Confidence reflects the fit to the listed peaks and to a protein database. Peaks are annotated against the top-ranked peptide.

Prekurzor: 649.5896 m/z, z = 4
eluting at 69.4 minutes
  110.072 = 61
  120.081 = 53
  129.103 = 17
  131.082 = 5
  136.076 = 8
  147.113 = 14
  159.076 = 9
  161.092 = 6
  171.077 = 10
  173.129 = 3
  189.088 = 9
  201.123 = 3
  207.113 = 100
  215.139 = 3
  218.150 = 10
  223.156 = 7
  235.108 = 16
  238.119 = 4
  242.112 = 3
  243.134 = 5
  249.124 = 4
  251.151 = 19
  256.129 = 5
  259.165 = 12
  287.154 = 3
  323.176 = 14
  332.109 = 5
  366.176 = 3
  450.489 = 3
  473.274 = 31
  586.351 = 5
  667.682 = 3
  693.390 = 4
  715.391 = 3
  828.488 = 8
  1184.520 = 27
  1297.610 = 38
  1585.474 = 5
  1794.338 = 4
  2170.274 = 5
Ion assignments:
147.113 → y1 +K
218.150 → y2 +A
473.274 → y5 +PSA
586.351 → y6 +I
715.391 → y7 +E
828.488 → y8 +L
235.108 → b2 +SF
129.103 → y1-H2O
201.123 → y2-NH3
207.113 → a2
131.082 → internal-SA-CO
159.076 → internal-SA
161.092 → internal-TS-CO
171.077 → internal-TS-H2O
189.088 → internal-TS
215.139 → internal-LT
223.156 → internal-LH-CO
238.119 → internal-PSA-H2O
243.134 → internal-LE
249.124 → internal-FT
251.151 → internal-LH
256.129 → internal-PSA
332.109 → internal-SED
366.176 → internal-DLH
110.072 → imm. H
120.081 → imm. F
Putative IDs:
#1 SFTSASEDLHILTDLHLEIPSAAK | high
Modifications: none
Monoisotopic mass: 2594.3228 Da
Share of listed intensity explained: 76%
Bond coverage: 7 of 23
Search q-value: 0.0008
Observed mass: 2594.329 Da

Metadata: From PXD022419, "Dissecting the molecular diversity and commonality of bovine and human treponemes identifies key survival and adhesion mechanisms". Recorded for this sample: material: cell pellet. Enzyme: trypsin. Instrument | Q Exactive.